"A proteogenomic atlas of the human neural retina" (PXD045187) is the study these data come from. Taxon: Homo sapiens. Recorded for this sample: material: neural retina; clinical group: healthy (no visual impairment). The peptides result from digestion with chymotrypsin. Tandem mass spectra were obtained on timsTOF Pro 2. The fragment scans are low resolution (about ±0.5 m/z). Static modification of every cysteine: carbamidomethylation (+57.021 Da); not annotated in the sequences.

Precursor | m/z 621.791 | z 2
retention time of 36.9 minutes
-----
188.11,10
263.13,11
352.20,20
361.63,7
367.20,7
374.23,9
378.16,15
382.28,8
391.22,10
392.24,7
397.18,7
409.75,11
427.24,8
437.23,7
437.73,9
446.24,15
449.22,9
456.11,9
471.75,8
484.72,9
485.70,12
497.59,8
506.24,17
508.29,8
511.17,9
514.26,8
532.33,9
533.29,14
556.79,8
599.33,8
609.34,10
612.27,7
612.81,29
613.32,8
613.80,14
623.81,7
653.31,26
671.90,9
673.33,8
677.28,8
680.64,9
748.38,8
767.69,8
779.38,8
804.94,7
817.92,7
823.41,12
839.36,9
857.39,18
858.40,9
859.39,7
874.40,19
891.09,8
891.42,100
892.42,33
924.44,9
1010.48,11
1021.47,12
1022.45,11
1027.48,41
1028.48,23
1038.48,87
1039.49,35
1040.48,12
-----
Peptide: NTGIKDFDFW
Posterior probability: 0.99
PTMs: none; Calculated mass: 1241.5717 Da; Intensity explained: 56%; Backbone bonds with an ion: 6 of 9; Order not shown by the fragments: N1-T2, D6-D8
Matched peaks: 891.42: b8, 1038.48: b9, 1027.48: y8, 1039.49: b9 isotope, 892.42: b8 isotope, 612.81: precursor-H2O++, 1028.48: y8 isotope, 352.20: y2, 874.40: b8-NH3, 857.39: y6, 446.24: b8++, 485.70: y7++, 1021.47: b9-NH3, 1010.48: y8-NH3 or a9, 188.11: a2, 449.22: y3-H2O, 839.36: y6-H2O, 858.40: y6 isotope, 514.26: b5, 748.38: a7, 612.27: b6-NH3